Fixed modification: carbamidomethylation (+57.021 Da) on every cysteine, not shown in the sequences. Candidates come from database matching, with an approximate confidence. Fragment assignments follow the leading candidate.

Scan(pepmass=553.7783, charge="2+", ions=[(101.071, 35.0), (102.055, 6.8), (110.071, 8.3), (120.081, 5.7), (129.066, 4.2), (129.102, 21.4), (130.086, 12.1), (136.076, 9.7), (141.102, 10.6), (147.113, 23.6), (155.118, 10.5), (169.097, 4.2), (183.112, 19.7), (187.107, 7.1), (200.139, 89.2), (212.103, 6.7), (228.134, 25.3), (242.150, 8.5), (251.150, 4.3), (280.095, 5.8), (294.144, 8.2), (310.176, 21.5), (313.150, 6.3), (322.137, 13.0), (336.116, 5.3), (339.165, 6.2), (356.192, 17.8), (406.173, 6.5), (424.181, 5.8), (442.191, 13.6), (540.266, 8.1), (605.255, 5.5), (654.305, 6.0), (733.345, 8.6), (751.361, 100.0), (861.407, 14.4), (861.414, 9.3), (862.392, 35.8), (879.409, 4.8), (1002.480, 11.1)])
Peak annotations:
147.113  y1
310.176  y2
540.266  y4
654.305  y5
751.361  y6
228.134  b2
356.192  b3
129.102  y1-H2O
130.086  y1-NH3
733.345  y6-H2O
861.407  y7-H2O
862.392  y7-NH3
339.165  b3-NH3
200.139  a2
212.103  internal PN
242.150  internal LQ
313.150  internal PNT
442.191  internal PNTE
605.255  internal PNTEY
101.071  immonium Q
102.055  immonium E
136.076  immonium Y
Best candidate: NLQPNTEYK
Est. probability: 0.99
Chemical formula: C48H75N13O17
Calculated monoisotopic mass: 1105.5404 Da
Precursor error: +1.5 ppm
Bonds covered: 6 of 8
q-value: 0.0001
Species: Danio rerio

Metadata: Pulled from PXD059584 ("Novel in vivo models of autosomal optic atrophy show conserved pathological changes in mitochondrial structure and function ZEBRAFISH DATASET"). This one is from Danio rerio. Enzyme used for proteolysis: trypsin. Instrument of acquisition: Q Exactive. Fragments with a clear isotope pattern were recalculated as singly charged ions.